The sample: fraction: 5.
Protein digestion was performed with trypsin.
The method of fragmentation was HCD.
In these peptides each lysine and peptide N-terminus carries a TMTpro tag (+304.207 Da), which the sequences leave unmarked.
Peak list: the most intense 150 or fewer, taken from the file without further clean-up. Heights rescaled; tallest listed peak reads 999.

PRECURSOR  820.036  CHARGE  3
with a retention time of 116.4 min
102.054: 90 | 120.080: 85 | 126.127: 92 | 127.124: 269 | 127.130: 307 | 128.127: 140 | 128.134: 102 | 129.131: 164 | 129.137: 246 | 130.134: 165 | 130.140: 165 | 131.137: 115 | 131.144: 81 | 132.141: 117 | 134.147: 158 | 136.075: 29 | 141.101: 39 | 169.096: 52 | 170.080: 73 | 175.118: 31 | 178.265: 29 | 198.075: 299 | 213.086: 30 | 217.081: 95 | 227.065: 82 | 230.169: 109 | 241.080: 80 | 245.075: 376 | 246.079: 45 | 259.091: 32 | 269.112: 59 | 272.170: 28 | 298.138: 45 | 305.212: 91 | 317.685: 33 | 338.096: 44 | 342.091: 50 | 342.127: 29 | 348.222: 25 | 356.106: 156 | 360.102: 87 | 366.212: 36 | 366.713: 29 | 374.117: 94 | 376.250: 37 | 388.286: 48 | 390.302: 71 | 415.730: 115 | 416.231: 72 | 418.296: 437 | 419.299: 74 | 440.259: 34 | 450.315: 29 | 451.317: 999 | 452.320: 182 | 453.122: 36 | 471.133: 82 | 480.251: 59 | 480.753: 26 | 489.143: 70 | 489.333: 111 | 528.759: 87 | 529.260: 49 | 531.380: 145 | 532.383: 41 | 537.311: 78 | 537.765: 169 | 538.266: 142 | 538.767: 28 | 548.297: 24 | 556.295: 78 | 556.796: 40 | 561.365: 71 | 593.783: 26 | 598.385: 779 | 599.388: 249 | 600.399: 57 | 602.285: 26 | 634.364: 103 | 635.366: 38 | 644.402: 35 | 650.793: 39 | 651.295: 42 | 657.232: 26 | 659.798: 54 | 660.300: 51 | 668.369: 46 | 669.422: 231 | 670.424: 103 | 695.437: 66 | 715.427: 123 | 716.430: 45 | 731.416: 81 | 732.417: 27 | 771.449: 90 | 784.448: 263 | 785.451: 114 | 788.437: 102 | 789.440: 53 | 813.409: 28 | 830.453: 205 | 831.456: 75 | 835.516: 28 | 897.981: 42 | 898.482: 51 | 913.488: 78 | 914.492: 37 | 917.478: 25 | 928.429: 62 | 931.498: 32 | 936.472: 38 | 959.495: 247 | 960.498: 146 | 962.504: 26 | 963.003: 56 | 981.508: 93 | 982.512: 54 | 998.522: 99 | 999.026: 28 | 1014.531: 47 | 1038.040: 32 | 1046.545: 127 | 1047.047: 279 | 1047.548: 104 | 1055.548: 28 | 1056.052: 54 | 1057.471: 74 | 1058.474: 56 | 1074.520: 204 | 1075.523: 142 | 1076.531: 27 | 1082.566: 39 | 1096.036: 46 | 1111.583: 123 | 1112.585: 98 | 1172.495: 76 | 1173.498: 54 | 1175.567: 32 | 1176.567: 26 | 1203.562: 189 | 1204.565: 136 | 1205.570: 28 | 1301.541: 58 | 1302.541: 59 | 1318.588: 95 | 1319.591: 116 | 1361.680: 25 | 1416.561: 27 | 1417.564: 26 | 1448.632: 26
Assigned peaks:
- 451.317: y1
- 598.385: y2
- 669.422: y3
- 784.448: y4
- 913.488: y5
- 418.296: b1
- 531.380: b2
- 813.409: b4
- 928.429: b5
- 1057.471: b6
- 1172.495: b7
- 1301.541: b8
- 1416.561: b9
- 600.399: b3-H3PO4
- 715.427: b4-H3PO4
- 830.453: b5-H3PO4
- 959.495: b6-H3PO4
- 1074.520: b7-H3PO4
- 1203.562: b8-H3PO4
- 1318.588: b9-H3PO4
- 390.302: a1
- 217.081: internal DE-CO
- 227.065: internal DE-H2O
- 241.080: internal EE-H2O
- 245.075: internal DE
- 259.091: internal EE
- 342.091: internal DDE-H2O
- 356.106: internal EDE-H2O
- 360.102: internal DDE
- 374.117: internal EDE
- 489.143: internal DEDE
- 102.054: Imm-E
- 120.080: Imm-F
- 305.212: intact tag
- 126.127: reporter
- 127.124: reporter
- 127.130: reporter
- 128.127: reporter
- 128.134: reporter
- 129.131: reporter
- 129.137: reporter
- 130.134: reporter
- 130.140: reporter
- 131.137: reporter
- 131.144: reporter
- 132.141: reporter
- 134.147: reporter
- 246.079: internal DE isotope
- 419.299: b1 isotope
- 452.320: y1 isotope
- 532.383: b2 isotope
- 599.388: y2 isotope
- 670.424: y3 isotope
- 716.430: b4-H3PO4 isotope
- 785.451: y4 isotope
- 831.456: b5-H3PO4 isotope
- 914.492: y5 isotope
- 960.498: b6-H3PO4 isotope
- 1058.474: b6 isotope
- 1075.523: b7-H3PO4 isotope
- 1076.531: b7-H3PO4 2nd isotope
- 1173.498: b7 isotope
- 1204.565: b8-H3PO4 isotope
- 1205.570: b8-H3PO4 2nd isotope
- 1302.541: b8 isotope
- 1319.591: b9-H3PO4 isotope
- 1417.564: b9 isotope
Leading candidate: ILS[+79.9663]DDEDEDEEDAFK
Certainty: 99%
PTMs: phosphorylation on S3
Calculated monoisotopic mass: 2457.0969 Da
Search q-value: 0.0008